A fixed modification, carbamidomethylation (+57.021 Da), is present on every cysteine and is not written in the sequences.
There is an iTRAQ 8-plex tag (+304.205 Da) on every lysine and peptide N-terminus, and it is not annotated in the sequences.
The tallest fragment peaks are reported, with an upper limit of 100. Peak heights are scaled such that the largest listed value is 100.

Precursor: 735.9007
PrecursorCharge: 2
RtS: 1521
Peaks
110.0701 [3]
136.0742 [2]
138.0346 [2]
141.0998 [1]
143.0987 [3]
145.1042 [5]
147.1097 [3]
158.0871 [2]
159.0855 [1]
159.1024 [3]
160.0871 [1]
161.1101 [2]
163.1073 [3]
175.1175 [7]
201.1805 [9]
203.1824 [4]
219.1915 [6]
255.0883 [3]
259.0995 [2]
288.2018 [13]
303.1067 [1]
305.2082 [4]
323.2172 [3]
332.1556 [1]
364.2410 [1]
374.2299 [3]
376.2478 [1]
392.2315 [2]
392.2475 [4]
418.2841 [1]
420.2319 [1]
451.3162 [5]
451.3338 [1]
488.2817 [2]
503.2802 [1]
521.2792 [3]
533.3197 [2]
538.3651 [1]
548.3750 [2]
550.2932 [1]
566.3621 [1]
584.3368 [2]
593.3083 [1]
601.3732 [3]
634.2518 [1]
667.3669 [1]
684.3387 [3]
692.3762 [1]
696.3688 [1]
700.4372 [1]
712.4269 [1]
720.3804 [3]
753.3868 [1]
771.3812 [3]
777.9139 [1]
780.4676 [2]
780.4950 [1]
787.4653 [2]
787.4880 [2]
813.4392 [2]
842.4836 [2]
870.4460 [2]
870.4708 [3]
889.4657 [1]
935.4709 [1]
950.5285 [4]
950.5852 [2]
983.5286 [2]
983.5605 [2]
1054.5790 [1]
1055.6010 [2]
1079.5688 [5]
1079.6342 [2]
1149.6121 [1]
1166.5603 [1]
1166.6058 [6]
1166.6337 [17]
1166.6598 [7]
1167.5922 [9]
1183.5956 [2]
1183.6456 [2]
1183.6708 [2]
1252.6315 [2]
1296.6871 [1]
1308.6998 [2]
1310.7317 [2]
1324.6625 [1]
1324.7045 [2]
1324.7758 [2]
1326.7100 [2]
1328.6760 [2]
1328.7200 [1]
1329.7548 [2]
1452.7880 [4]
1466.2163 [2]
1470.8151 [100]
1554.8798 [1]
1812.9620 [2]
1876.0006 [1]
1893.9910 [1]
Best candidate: SEYSVIAELR
Assignment confidence: 0.99
Mods: only the fixed ones; Mass error: -11.2 ppm; Neutral mass: 1469.787 Da
Assignments:
imm(Y): 136.0742
y1: 175.1175
y2: 288.2018
b1: 392.2475
y4: 488.2817
b2-H2O: 503.2802
b2: 521.2792
y5-NH3: 584.3368
y5: 601.3732
b3: 684.3387
y6: 700.4372
b4-H2O: 753.3868
b4: 771.3812
y7: 787.4653
b5: 870.4460
y8: 950.5285
b6: 983.5286
b7: 1054.5790
y9: 1079.5688
b8: 1183.5956
b9: 1296.6871

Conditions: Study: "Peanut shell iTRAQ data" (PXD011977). Origin (species): Arachis hypogaea. Conditions of this sample: run type: fraction series; material: shell; extract: high-pH reversed-phase peptide fraction; itraq channels: mixed treatment conditions. The sample was digested using trypsin. The measurements were made on TripleTOF 5600.